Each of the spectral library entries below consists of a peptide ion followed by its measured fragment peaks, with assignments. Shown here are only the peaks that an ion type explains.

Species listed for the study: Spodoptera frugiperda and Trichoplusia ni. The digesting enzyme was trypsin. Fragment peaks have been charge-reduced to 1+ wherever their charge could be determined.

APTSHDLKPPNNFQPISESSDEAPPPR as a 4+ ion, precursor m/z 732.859
110.072/9 "Imm-H"
120.081/12 "Imm-F"
141.102/5 "a2"
157.061/3 "internal SS-H2O"
169.098/4 "b2"
175.072/3 "internal SS"
175.119/13 "y1"
183.149/15 "internal PI-CO"
185.056/3 "internal SD-H2O"
189.087/5 "internal TS"
195.113/3 "internal PP"
199.071/4 "internal SE-H2O"
201.087/3 "internal EA"
201.124/4 "internal IS"
203.066/4 "internal SD"
211.144/5 "internal PI"
217.082/11 "internal SE"
229.117/4 "internal DL"
233.642/25 "y4^2+"
245.076/10 "internal DE"
272.172/8 "y2"
280.165/6 "internal PIS-H2O"
286.103/4 "internal SES-H2O"
298.176/3 "internal PIS"
304.114/3 "internal SES"
316.114/3 "internal DEA"
332.110/3 "internal SDE"
352.196/4 "y3-NH3"
369.224/21 "y3"
423.196/3 "internal PTSH"
449.252/7 "y4-NH3"
466.278/100 "y4"
537.315/26 "y5"
570.270/3 "internal PPNNF"
609.260/5 "b6"
666.360/13 "y6"
698.325/14 "internal PPNNFQ"
722.346/9 "b7"
781.384/10 "y7"
850.438/10 "b8"
868.413/9 "y8"
955.449/8 "y9"
978.480/5 "b18-H2O^2+"
1171.524/12 "y11"
1272.637/4 "b12"
1402.685/5 "b13-NH3"
1419.704/14 "b13"
1530.738/24 "b14-NH3"
1547.759/74 "b14"
1757.895/16 "b16"
1844.933/8 "b17"
Confidence in the match: very high, 99%

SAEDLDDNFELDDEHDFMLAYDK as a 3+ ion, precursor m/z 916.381
110.072/8 "Imm-H"
120.081/17 "Imm-F"
129.102/21 "y1-H2O"
130.086/15 "y1-NH3"
131.081/100 "a2"
136.076/18 "Imm-Y"
147.113/29 "y1"
157.133/3 "internal LA-CO"
159.076/82 "b2"
173.092/5 "internal AE-CO"
185.128/4 "internal LA"
201.087/9 "internal AE"
201.123/17 "internal DL-CO"
203.066/2 "internal DD-CO"
207.112/3 "internal AY-CO"
217.081/4 "internal ED-CO"
227.066/14 "internal ED-H2O"
229.118/11 "internal DL"
230.077/9 "internal DN"
231.061/6 "internal DD"
235.106/3 "internal AY"
244.129/5 "y2-H2O"
245.076/25 "internal ED"
249.123/4 "internal FE-CO"
262.140/34 "y2"
277.117/7 "internal FE"
279.095/4 "internal YD"
288.119/15 "b3"
316.113/11 "internal AED"
344.144/7 "internal DLD"
345.104/12 "internal DDN"
350.134/3 "internal AYD"
377.144/3 "internal DNF"
385.134/8 "b4-H2O"
391.159/6 "internal NFE"
403.145/23 "b4"
425.203/31 "y3"
473.187/2 "internal EDLD"
492.171/6 "internal DDNF"
496.238/29 "y4"
609.324/13 "y5"
740.365/10 "y6"
887.435/10 "y7"
1002.454/9 "y8"
1139.516/10 "y9"
1268.560/6 "y10"
1383.586/9 "y11"
1498.610/19 "y12"
1611.695/20 "y13"
1722.727/5 "y14-H2O"
1740.732/8 "y14"
1887.803/9 "y15"
2231.904/9 "y18"
Confidence in the match: very high, 99%

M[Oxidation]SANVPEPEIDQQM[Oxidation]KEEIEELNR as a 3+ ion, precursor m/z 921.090
171.076/10 "b2-CH4SO"
175.119/55 "y1"
207.080/13 "a2"
217.064/8 "b2-H2O"
235.075/57 "b2"
242.113/9 "b3-CH4SO"
306.112/30 "b3"
340.186/15 "internal PEI"
372.185/7 "internal SANV"
402.145/9 "b4-H2O"
402.245/12 "y3"
420.154/44 "b4"
453.198/10 "internal PEPE"
486.219/11 "internal EIDQ"
491.230/18 "a5"
502.195/10 "b5-NH3"
519.224/47 "b5"
531.294/13 "y4"
660.333/14 "y5"
773.415/12 "y6"
1031.498/16 "y8"
1122.024/22 "y18^2+"
1159.591/8 "y9"
1242.632/21 "y10-CH4SO"
1952.958/96 "y16-CH4SO"
1998.943/14 "y16-H2O"
2016.957/100 "y16"
2179.053/71 "y18-CH4SO"
Confidence in the match: very high, 99%

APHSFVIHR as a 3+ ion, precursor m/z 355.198
110.072/100 "Imm-H"
112.087/14 "Imm-R-NH3"
120.081/20 "Imm-F"
141.102/50 "a2"
156.593/11 "y2^2+"
157.109/6 "y1-H2O"
158.092/6 "y1-NH3"
169.097/24 "b2"
175.119/64 "y1"
207.088/5 "internal HS-H2O"
213.135/6 "y3^2+"
223.158/2 "internal IH-CO"
225.098/22 "internal HS"
235.120/31 "internal PH"
251.150/6 "internal IH"
288.147/7 "b3-H2O"
294.168/7 "y2-H2O"
295.151/12 "y2-NH3"
306.159/4 "b3"
312.178/67 "y2"
372.166/12 "internal HSF"
408.239/4 "y3-NH3"
425.265/46 "y3"
471.236/8 "internal HSFV"
522.243/5 "b5-H2O"
524.330/18 "y4"
568.289/5 "internal PHSFV"
639.325/2 "b6"
671.398/14 "y5"
741.407/2 "y6-NH3"
758.430/30 "y6"
877.480/12 "y7-H2O"
895.489/17 "y7"
974.535/2 "y8-H2O"
992.543/3 "y8"
Confidence in the match: very high, 99%